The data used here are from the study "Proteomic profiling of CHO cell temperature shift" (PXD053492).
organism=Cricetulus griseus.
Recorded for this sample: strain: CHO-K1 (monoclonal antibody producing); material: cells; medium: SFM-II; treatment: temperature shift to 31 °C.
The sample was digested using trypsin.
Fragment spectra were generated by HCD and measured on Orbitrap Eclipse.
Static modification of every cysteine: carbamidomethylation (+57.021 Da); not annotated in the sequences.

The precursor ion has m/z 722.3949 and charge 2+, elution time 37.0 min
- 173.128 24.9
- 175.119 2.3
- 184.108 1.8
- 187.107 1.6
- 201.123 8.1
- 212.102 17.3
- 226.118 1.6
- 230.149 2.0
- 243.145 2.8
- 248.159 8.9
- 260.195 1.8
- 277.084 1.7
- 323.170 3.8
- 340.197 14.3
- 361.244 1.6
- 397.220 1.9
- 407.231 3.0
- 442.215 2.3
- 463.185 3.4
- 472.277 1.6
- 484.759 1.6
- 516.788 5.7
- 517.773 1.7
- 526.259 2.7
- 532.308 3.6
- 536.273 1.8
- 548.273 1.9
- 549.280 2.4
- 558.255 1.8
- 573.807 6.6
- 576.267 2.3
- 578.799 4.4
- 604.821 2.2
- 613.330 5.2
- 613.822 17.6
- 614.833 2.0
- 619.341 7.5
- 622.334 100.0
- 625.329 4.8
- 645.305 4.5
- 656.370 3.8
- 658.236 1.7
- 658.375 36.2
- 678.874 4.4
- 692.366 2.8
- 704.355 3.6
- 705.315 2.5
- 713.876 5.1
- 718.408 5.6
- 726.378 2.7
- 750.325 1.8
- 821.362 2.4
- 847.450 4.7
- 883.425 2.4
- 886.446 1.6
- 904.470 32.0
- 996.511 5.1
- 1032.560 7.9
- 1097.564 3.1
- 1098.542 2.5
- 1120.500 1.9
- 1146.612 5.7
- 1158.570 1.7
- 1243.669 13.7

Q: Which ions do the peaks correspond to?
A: a_2 (173.128); internal-PN-28 (184.108); internal-VS (187.107); b_2 (201.123); internal-PN (212.102); y_2-18 (230.149); internal-NK (243.145); y_2 (248.159); internal-PNK (340.197); y_3 (361.244); internal-PNKG (397.220); y_10^2+ (516.788); internal-PNKGE (526.259); y_5 (532.308); y_11^2+ (573.807); y_12-18^2+ (613.330); y_12-17^2+ (613.822); y_6 (619.341); y_12^2+ (622.334); internal-PNKGEV (625.329); y_13^2+ (678.874); precursor-17^2+ (713.876); y_7 (718.408); b_7 (726.378); y_8 (847.450); y_9 (904.470); y_10 (1032.560); y_11 (1146.612); y_12 (1243.669)

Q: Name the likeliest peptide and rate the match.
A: SLPNKGEVSGNLTK (98%)

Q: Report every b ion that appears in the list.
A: b2 and b7.

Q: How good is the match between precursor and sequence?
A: Referenced to the computed m/z of 722.3937, the error is +1.6 ppm.

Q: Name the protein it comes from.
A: Gag polyprotein (gag, A0A7T1TE35), residues 364 to 377 (shared; other genes: 7).